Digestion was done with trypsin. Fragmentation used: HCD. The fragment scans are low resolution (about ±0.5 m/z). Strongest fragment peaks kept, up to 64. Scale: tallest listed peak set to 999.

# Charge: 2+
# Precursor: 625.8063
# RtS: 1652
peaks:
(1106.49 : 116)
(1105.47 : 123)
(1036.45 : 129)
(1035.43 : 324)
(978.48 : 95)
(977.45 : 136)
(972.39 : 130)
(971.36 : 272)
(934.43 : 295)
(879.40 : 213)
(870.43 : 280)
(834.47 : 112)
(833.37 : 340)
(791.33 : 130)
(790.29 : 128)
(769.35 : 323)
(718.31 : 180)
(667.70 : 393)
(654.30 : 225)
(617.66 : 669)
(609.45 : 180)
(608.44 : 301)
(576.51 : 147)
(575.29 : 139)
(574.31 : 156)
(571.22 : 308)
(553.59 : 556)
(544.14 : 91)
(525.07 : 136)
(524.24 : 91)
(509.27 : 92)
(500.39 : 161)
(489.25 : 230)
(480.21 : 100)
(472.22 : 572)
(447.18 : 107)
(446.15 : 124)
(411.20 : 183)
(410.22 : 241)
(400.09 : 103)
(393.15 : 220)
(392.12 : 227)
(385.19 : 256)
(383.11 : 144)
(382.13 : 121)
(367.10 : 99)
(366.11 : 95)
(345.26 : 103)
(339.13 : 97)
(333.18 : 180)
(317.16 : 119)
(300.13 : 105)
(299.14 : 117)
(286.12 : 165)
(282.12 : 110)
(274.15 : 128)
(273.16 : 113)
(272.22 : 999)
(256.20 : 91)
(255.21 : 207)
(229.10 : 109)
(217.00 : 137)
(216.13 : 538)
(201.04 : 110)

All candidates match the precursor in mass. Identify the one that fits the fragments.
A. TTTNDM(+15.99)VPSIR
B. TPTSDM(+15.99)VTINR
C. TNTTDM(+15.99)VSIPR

Answer: C

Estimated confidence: 99%
Annotated peaks: 216.13 (b2), 272.22 (y2), 286.12 (y5^2+), 299.14 (b3-H2O), 317.16 (b3), 385.19 (y3), 400.09 (b4-H2O), 472.22 (y4), 571.22 (y5), 617.66 (precursor-NH3^2+), 718.31 (y6), 833.37 (y7), 834.47 (y7 iso1), 934.43 (y8), 1035.43 (y9), 1036.45 (y9 iso1)